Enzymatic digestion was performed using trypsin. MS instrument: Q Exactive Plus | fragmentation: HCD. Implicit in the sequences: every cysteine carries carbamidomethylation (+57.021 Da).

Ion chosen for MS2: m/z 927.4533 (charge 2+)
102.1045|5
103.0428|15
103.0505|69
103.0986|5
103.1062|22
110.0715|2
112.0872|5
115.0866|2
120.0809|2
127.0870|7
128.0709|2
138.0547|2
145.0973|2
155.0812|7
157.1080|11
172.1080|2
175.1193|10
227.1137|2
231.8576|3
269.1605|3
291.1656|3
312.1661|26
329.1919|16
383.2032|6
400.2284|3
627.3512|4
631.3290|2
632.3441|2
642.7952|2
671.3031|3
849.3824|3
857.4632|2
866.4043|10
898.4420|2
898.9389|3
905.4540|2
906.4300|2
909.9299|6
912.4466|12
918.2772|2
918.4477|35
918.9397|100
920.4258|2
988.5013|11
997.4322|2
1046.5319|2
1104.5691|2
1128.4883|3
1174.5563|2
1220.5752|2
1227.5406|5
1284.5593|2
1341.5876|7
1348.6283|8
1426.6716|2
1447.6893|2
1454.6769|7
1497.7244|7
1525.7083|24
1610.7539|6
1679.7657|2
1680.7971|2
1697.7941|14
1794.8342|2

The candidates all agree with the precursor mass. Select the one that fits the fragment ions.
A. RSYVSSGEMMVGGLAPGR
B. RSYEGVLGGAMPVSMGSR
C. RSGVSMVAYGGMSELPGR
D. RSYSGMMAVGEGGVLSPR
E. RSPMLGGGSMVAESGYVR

A, namely RSYVSSGEMMVGGLAPGR. Series b and y, matched ions: 22 for A, 6 for B, 8 for C, 5 for D and 4 for E.

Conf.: 0.99
Explained peaks:
y(1)	175.1193
y(3)	329.1919
y(4)	400.2284
y(7)	627.3512
y(9)	857.4632
y(10)	988.5013
y(12)	1174.5563
y(14)	1348.6283
y(15)	1447.6893
y(16)	1610.7539
y(17)	1697.7941
b(8)	866.4043
b(9)	997.4322
b(10)	1128.4883
b(11)	1227.5406
b(12)	1284.5593
b(12)²⁺	642.7952
b(13)	1341.5876
b(13)²⁺	671.3031
b(14)	1454.6769
b(15)	1525.7083
b(17)	1679.7657
y(1)-H2O	157.1080
y(3)-NH3	312.1661
y(4)-NH3	383.2032
y(17)-NH3	1680.7971
b(2)-NH3	227.1137
b(8)-NH3	849.3824
a(14)	1426.6716
precursor-H2O²⁺	918.4477
precursor-NH3²⁺	918.9397
int. PG-CO	127.0870
int. PG	155.0812
immonium R-NH3	112.0872